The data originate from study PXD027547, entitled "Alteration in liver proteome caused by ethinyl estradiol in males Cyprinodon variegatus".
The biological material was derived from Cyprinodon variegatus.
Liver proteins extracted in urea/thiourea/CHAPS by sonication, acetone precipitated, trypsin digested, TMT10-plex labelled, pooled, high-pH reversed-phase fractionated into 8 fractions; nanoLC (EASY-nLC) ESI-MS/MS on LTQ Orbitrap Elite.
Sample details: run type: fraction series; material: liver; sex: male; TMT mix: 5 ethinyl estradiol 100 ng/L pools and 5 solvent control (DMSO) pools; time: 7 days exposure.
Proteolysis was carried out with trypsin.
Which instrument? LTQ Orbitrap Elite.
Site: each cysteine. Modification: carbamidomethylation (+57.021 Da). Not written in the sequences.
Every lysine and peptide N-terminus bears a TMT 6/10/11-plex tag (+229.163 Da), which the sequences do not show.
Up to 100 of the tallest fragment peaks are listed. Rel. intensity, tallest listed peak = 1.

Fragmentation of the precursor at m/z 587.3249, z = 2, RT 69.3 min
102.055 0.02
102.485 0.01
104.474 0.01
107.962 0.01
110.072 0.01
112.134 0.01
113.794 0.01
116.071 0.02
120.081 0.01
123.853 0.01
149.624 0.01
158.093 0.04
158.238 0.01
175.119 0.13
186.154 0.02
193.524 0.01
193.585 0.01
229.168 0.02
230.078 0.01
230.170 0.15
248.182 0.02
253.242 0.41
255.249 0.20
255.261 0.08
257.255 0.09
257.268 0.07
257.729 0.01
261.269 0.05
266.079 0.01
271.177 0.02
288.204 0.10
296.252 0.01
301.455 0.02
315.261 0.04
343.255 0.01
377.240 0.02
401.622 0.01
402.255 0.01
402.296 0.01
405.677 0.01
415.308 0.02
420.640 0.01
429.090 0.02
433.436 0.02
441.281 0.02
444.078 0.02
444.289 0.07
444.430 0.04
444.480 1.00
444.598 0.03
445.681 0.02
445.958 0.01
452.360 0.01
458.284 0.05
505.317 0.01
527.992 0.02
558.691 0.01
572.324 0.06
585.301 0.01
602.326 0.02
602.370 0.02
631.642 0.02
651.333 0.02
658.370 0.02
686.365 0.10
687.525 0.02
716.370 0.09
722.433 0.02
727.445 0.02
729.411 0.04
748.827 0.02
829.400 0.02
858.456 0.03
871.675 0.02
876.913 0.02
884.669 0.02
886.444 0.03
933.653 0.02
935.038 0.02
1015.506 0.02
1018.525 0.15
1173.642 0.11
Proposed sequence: LDNNAELR [high]
PTMs: only the fixed ones | Elemental formula: C46[13C]4H85N14[15N]O17 | Theoretical neutral mass: 1172.6352 Da | Mass error: +0.0 ppm | Bonds covered: 6 of 7 | Organism: Cyprinodon variegatus | Measured neutral mass: 1172.635 Da | Order not fixed by the main ion series: A5-E6
Ions assigned: 230.170 -> whole tag, 175.119 -> y1, 1173.642 -> parent, 288.204 -> y2, 686.365 -> b4, 716.370 -> y6, 572.324 -> b3, 458.284 -> b2, 315.261 -> a1, 158.093 -> y1-17, 886.444 -> b6, 858.456 -> a6, 102.055 -> imm(E), 271.177 -> y2-17, 658.370 -> a4, 602.326 -> y5, 585.301 -> y5-17, 343.255 -> b1